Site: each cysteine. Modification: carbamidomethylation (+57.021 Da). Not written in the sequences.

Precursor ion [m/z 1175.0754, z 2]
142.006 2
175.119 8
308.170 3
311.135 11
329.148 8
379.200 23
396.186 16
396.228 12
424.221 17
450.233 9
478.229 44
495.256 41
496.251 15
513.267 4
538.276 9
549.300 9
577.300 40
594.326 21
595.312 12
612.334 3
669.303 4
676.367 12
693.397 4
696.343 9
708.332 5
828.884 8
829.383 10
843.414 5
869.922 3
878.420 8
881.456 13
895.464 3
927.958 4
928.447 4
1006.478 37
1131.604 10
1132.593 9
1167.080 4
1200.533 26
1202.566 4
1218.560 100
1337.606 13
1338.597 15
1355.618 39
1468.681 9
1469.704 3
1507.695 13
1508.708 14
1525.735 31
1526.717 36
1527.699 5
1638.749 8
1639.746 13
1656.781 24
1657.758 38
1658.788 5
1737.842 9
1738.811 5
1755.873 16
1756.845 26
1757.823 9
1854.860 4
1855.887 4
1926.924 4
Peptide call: VD[Dehydrated]NLAVVMGLHPDYFTSFWR [80%]; else other [20%]
Neutral mass: 2348.136 Da
Assigned peaks:
mz,ion
1218.56,y9+
478.23,b5-NH3+
495.26,b5+
577.30,b6-NH3+
1355.62,y10+
1006.48,y7+
1525.74,y12+
1200.53,y9-H2O+
1656.78,y13+
594.33,b6+
424.22,b4+
396.19,internal-D[Dehydrated]NLA
1338.60,y10-NH3+
1508.71,y12-NH3+
1507.70,y12-H2O+
1337.61,y10-H2O+
881.46,b9+
1639.75,y13-NH3+
676.37,b7-NH3+
311.14,b3+
829.38,y13++ isotope
1131.60,b11+
1737.84,b16-NH3+
696.34,y5+
1638.75,y13-H2O+
878.42,y14++
175.12,y1+
828.88,y13++
843.41,y6+
1738.81,y14-NH3+
693.40,b7+
669.30,y10-H2O++
927.96,y15++
308.17,internal-GLH

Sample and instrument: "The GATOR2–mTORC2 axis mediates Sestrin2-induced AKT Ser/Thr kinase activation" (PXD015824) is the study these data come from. Derived from Homo sapiens. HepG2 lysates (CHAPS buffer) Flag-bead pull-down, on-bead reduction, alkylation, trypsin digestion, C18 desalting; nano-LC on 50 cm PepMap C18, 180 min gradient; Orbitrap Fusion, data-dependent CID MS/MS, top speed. Recorded for this sample: strain: HepG2; material: cell lysate; extract: anti-Flag pull-down; time: 24 h after adenovirus. The proteins had been digested by trypsin. Measured on Orbitrap Fusion (HCD).